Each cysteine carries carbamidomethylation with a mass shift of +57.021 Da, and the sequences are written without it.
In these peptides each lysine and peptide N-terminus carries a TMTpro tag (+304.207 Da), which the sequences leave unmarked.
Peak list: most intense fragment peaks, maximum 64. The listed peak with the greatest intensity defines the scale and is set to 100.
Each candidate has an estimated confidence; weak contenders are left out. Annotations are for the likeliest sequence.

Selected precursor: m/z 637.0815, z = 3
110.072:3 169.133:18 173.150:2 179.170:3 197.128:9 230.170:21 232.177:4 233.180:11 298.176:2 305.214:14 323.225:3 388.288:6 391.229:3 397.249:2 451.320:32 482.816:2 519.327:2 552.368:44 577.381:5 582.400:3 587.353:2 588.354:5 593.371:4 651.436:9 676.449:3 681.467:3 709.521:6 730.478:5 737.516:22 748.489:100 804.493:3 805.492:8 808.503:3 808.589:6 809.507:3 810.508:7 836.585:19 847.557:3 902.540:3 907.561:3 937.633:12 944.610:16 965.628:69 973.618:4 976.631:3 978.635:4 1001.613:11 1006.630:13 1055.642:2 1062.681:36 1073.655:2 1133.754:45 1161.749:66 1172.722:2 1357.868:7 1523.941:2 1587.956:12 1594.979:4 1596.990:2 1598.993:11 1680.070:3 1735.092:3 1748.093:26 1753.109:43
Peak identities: int. PV-CO at 169.133, int. PV at 197.128, int. PVT at 298.176, intact tag at 305.214, y1 at 451.320, y2 at 552.368, y3 at 651.436, a1 at 709.521, y4-H2O at 730.478, b1 at 737.516, y4 at 748.489, a2 at 808.589, b2 at 836.585, y5 at 847.557, a3 at 937.633, y6 at 944.610, b3 at 965.628, y7-H2O at 1055.642, b4 at 1062.681, y7 at 1073.655, a5 at 1133.754, b5 at 1161.749, y8 at 1172.722, b7 at 1357.868
Match: KVEPVPVTK
Confidence: 99%
Other contenders: none close
Calculated mass: 1908.2230 Da; Bonds covered: 8 of 8; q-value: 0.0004; Protein: Kinectin isoform X1 (KTN1, A0A9F2NVD8); Position in protein: 142-150; Order not fixed by the main ion series: none

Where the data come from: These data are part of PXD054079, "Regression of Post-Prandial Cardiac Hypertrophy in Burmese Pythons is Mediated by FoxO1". The sample comes from Python bivittatus. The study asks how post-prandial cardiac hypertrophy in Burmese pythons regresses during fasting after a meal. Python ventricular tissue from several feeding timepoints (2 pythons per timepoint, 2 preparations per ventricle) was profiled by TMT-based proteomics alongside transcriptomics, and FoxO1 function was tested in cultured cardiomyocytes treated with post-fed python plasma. Sample details: material: heart ventricle tissue; mixed: pooled feeding timepoints (TMT multiplex). The digest was prepared with trypsin. Mass spectrometer: Q Exactive HF-X. The software merged each recognised isotope cluster into one peak at charge 1.